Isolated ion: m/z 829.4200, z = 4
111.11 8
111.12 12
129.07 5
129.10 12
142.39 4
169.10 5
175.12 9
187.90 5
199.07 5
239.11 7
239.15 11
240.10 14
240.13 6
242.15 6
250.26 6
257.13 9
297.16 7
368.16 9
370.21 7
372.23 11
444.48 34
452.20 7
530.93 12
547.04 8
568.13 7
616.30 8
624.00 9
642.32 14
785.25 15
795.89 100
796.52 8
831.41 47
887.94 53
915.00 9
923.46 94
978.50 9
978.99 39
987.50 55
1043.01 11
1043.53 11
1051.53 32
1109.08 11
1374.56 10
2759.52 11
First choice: QKISEEQQQLQQALAPAQASSNSSTPTRMR at M+1 (50%) / something else (50%)
Identified fragments: 175.12: y1 | 795.89: y15²⁺ | 530.93: y15³⁺ | 831.41: y16²⁺ | 887.94: y17²⁺ | 923.46: y18²⁺ | 987.50: y19²⁺ | 1051.53: y20²⁺ | 978.50: y19-H2O²⁺ | 978.99: y19-NH3²⁺ | 1043.01: y20-NH3²⁺ | 239.15: b2-H2O | 240.13: b2-NH3 | 169.10: int AP | 242.15: int QL | 257.13: int QQ | 297.16: int PAQ | 370.21: int QQL

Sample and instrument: The sample was prepared from Homo sapiens. Protein digestion was performed with trypsin. Fragmentation type: HCD.